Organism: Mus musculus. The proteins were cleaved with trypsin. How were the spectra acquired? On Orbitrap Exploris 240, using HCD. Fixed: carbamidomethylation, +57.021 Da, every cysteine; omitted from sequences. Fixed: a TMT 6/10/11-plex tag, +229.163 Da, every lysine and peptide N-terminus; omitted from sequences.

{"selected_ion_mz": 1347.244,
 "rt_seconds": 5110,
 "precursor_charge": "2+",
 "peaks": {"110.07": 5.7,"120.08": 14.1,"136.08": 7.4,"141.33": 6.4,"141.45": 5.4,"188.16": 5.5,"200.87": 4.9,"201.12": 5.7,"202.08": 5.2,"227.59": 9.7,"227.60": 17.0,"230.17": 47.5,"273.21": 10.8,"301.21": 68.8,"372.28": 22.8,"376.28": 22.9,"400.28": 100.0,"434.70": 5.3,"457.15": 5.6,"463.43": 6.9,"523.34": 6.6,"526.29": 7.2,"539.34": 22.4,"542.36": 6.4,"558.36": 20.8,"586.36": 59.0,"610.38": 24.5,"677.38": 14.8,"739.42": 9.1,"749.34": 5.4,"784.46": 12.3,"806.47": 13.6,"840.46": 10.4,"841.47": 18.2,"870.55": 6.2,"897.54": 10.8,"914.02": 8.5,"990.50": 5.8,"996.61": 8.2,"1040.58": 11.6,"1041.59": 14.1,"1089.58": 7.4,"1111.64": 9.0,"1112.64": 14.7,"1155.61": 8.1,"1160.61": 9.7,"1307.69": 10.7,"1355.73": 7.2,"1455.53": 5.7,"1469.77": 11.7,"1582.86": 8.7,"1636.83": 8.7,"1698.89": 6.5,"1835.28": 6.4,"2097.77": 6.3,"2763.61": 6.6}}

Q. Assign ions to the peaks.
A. 376.28 is y1; 539.34 is y2; 610.38 is y3; 739.42 is y4; 840.46 is y5; 1040.58 is y7; 1155.61 is y8; 1355.73 is y10; 1469.77 is y11; 1582.86 is y12; 301.21 is b1; 400.28 is b2; 586.36 is b3; 784.46 is b5; 897.54 is b6; 996.61 is b7; 1111.64 is b8; 273.21 is a1; 372.28 is a2; 558.36 is a3; 201.12 is internal-SL; 202.08 is internal-NS; 526.29 is internal-PTLVD; 136.08 is imm. Y; 230.17 is tag ion; 1041.59 is y7 isotope

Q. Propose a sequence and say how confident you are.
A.
* AVWPTLVDINSLDSLTEAYK (confidence 99%)